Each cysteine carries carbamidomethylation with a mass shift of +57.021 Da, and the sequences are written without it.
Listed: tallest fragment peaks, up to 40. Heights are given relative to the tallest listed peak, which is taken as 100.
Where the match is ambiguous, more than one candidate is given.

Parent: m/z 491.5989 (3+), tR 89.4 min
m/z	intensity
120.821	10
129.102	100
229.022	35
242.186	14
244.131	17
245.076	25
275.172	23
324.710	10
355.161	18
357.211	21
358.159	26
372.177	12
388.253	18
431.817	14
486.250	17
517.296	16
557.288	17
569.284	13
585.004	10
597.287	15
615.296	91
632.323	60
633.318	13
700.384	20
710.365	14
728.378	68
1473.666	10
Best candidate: KDIEEIIDELKAG
Estimated probability: 0.99
Mods: none
Elemental formula: C64H109N15O24
Theoretical neutral mass: 1471.7770 Da
Precursor error: -1.4 ppm
Matched intensity: 64%
Protein: NADH dehydrogenase [ubiquinone] flavoprotein 2, mitochondrial (NDUFV2, P19404)
Position in protein: 199-211
Observed mass: 1471.775 Da
Order not shown by the fragments: K1-D2, K11-G13
Identified fragments: b_5 615.296; b_6 728.378; y_6 632.323; int. DIE 358.159; int. DE 245.076; y_3 275.172; b_3 357.211; a_6 700.384; y_4 388.253; b_2 244.131; b_4 486.250; y_5 517.296; b_5-18 597.287; int. LK 242.186; b_6-18 710.365; int. IEE 372.177

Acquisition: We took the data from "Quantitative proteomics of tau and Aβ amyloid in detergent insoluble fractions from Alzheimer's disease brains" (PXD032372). The specimen is from Homo sapiens. Conditions of this sample: material: frontal cortex; clinical group: Alzheimer's disease. Cleaved with Lys-N. Acquisition: HCD on Orbitrap Eclipse.